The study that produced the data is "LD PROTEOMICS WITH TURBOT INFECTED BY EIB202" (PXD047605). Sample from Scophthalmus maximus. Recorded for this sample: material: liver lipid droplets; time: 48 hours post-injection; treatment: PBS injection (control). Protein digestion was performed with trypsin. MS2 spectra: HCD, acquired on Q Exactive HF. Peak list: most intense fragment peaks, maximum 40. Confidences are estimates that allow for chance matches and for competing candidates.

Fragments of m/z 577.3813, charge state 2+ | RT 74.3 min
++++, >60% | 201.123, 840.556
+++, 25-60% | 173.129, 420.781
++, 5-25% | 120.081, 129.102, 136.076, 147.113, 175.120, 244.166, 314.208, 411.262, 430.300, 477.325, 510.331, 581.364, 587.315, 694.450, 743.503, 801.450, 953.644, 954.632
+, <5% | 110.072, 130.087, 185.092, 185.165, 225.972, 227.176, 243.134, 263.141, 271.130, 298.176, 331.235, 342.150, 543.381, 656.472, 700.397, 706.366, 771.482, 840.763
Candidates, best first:
- SIIPSLIVALK, 99%
Modifications: none
Molecular formula: C55H100N12O14
Monoisotopic mass: 1152.7482 Da
Precursor mass error: -0.1 ppm
Matched intensity: 81%
Bonds covered: 7 of 10
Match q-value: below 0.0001
Annotated peaks:
129.102,y1-H2O
130.087,y1-NH3
147.113,y1
173.129,a2
185.092,int. PS
201.123,b2
227.176,int. II
298.176,int. IPS
314.208,b3
331.235,y3
411.262,b4
420.781,y8^2
430.300,y4
477.325,y9^2
510.331,int. PSLIV
581.364,int. PSLIVA
656.472,y6
743.503,y7
840.556,y8
953.644,y9